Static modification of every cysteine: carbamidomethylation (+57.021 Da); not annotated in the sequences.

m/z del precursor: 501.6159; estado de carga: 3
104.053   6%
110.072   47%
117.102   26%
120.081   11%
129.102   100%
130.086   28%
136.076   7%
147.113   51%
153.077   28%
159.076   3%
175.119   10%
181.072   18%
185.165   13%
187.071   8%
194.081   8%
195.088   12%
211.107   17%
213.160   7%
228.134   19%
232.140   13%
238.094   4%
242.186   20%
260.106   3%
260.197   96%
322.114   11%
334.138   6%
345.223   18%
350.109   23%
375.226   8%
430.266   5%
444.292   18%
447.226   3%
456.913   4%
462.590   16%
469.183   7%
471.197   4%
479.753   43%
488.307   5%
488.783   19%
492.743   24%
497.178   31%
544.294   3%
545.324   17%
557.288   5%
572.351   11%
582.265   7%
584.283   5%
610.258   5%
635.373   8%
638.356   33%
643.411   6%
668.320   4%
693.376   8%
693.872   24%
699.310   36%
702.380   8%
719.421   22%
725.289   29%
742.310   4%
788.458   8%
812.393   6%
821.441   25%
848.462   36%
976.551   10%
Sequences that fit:
1. VQGELKEFQVIGR	99%
Modified residues: none | Monoisotopic mass: 1501.8253 Da | Precursor mass error: +0.4 ppm | Share of listed intensity explained: 26% | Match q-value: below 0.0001 | Protein's organism: Nematostella vectensis | Observed mass: 1501.826 Da | Residues the ladder does not order: G3-E4
Fragment assignments: Imm-F 120.08, y1 175.12, b2-NH3 211.11, b2 228.13, y2 232.14, y3 345.22, y4 444.29, y8++ 488.78, y9++ 545.32, y5 572.35, y11++ 638.36, y12-H2O++ 693.38, y12-NH3++ 693.87, y12++ 702.38, y6 719.42, y7 848.46, y8 976.55

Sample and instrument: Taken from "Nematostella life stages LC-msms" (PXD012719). Sample: Nematostella vectensis. Cleavage enzyme: trypsin. MS2 spectra: HCD, acquired on Q Exactive.